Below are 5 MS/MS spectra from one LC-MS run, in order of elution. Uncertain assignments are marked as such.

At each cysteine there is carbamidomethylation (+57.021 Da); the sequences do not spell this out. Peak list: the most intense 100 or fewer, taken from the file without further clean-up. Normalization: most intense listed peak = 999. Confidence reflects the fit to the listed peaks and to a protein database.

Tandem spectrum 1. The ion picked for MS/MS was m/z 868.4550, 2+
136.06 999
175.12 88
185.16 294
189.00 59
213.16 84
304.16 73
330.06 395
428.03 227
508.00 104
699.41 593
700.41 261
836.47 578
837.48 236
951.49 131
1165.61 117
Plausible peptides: {"LVETQDVDHPGLAVSR": 0.90}
Mods: none
Calculated mass: 1734.8901 Da
Error: +3.1 ppm
Order not shown by the fragments: L1-V2, E3-Q5, D6-V7, P10-S15
Fragment annotation:
699.41,y_7
836.47,y_8
185.16,a_2
700.41,y_7 isotope
951.49,y_9
1165.61,y_11
175.12,y_1
213.16,b_2

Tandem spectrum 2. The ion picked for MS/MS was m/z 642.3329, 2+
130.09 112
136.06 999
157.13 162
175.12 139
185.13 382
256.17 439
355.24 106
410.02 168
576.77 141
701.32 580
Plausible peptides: {"LAALVDPGGDAER": 0.90}
Mods: none
Calculated mass: 1282.6517 Da
Error: -0.4 ppm
Order not shown by the fragments: L1-A2, L4-D6, P7-E12
Fragment annotation:
701.32,y_7
256.17,b_3
185.13,b_2
157.13,a_2
175.12,y_1
355.24,int(AALV)

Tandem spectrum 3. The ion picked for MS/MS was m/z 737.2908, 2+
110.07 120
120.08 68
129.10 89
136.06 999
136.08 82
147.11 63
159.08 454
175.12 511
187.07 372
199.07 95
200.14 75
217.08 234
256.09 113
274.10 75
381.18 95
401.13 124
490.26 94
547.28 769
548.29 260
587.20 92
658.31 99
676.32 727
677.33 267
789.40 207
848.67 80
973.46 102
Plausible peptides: {"DASES(ph)DIEGSLDR": 0.98}
Mods: phosphorylation on S5
Calculated mass: 1472.5668 Da
Error: +0.2 ppm
Order not shown by the fragments: D1-A2, E4-D6, S10-D12
Fragment annotation:
547.28,y_5
676.32,y_6
175.12,y_1
159.08,a_2
187.07,b_2
677.33,y_6 isotope
548.29,y_5 isotope
217.08,int(SE)
789.40,y_7
256.09,b_3-H2O
973.46,y_9-H3PO4
199.07,int(SE-H2O)
490.26,y_4
587.20,b_6-H3PO4
274.10,b_3

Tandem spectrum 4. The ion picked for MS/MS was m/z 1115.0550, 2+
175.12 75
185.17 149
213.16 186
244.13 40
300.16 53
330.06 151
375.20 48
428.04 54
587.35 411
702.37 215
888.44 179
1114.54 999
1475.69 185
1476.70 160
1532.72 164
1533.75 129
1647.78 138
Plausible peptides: {"LVLEGANGPTYPEADDVLAER": 0.90}
Mods: none
Calculated mass: 2228.0961 Da
Error: -0.3 ppm
Order not shown by the fragments: L1-V2, L3-N7, P9-E13, A14-D15, V17-L18, A19-E20
Fragment annotation:
587.35,y_5
702.37,y_6
213.16,b_2
1475.69,y_13
888.44,y_8
1532.72,y_14
1476.70,y_13 isotope
185.17,a_2
175.12,y_1
300.16,int(LEG)
375.20,y_3

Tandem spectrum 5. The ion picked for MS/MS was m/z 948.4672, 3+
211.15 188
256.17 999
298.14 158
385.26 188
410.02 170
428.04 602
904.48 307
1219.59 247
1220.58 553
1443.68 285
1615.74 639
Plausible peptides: {"AALAWAESVTDIATSHAEDEVYQPLR": 0.60}
Fragment annotation:
256.17,b_3
1615.74,y_14
904.48,y_7
1443.68,y_12
1219.59,y_10
211.15,int(PL)
385.26,y_3

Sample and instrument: Sample: Klebsiella pneumoniae. Phosphoproteomics of bacteria using a phosphopeptide enrichment protocol designed to identify over 1000 phosphopeptides from a single bacterial sample, used to define serine/threonine phosphorylation motifs. Sample conditions: extract: phosphopeptide enrichment. Digestion protease: trypsin. Acquisition instrument: TripleTOF 5600.